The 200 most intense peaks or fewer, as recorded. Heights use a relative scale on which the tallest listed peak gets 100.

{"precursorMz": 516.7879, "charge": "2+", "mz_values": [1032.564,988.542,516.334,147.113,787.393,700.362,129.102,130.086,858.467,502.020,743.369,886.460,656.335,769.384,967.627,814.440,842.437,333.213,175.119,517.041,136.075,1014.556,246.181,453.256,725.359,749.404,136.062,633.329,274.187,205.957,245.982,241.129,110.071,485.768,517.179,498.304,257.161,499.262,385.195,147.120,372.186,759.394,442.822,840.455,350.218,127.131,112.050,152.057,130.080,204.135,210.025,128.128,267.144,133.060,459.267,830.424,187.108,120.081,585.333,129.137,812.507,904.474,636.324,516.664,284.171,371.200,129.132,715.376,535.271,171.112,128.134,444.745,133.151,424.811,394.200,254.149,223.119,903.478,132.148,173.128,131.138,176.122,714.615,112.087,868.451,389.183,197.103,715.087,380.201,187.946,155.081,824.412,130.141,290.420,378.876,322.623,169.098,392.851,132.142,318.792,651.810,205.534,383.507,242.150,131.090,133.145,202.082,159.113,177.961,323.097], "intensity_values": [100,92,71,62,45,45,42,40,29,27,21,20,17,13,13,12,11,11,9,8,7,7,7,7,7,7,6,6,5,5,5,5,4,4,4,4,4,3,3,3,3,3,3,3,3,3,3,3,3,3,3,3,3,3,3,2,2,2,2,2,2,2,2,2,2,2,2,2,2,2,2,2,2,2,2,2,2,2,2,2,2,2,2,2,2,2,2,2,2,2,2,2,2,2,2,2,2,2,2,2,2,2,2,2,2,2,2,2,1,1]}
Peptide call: [Delta:H(2)C(2)]-TRLTSDSVK, 0.85
Theoretical neutral mass: 1031.5611 Da
Intensity explained: 49%
Backbone bonds with an ion: 8 of 8
Matched peaks: 147.113 -> y1, 246.181 -> y2, 333.213 -> y3, 535.271 -> y5, 636.324 -> y6, 749.404 -> y7, 453.256 -> y8²⁺, 284.171 -> b2, 498.304 -> b4, 585.333 -> b5, 700.362 -> b6, 787.393 -> b7, 394.200 -> b7²⁺, 886.460 -> b8, 129.102 -> y1-H2O, 130.086 -> y1-NH3, 444.745 -> y8-NH3²⁺, 267.144 -> b2-NH3, 769.384 -> b7-H2O, 385.195 -> b7-H2O²⁺, 868.451 -> b8-H2O, 759.394 -> a7, 858.467 -> a8, 1032.564 -> p, 112.087 -> imm R-NH3, 131.090 -> y1-NH3+i

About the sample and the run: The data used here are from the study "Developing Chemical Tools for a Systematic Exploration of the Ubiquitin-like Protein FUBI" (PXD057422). The sample material stems from Homo sapiens. Recorded for this sample: strain: HEK293T; material: cell lysate pulldown; extract: neutravidin affinity pulldown. Digestion protease: trypsin. Spectra from Orbitrap Exploris 480. Charge deconvolution was applied to those fragments whose charge was readable.